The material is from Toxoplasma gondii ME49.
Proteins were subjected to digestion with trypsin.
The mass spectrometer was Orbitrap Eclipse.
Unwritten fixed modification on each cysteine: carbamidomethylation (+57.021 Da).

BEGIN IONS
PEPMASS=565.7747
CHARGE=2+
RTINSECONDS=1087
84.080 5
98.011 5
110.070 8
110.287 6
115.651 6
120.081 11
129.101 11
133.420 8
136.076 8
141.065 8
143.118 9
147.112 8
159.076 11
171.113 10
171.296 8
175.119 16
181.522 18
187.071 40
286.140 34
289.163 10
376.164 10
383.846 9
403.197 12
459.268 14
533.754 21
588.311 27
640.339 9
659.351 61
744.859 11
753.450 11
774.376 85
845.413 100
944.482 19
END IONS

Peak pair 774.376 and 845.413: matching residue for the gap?
Difference 71.037, in line with alanine (A) (residue mass 71.037).

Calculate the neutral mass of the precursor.
Computed: 1129.535 Da. Method: (m/z − 1.00728) × 2.

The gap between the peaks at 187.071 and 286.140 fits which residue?
For a gap of 99.069, the match is valine (V), with residue mass 99.068.

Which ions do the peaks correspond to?
175.119 y1 | 289.163 y2 | 459.268 y4 | 588.311 y5 | 659.351 y6 | 774.376 y7 | 845.413 y8 | 944.482 y9 | 187.071 b2 | 286.140 b3 | 159.076 a2 | 143.118 int. VA-CO | 171.113 int. VA

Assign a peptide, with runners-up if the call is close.
1) GEVADAEAVNR (confident)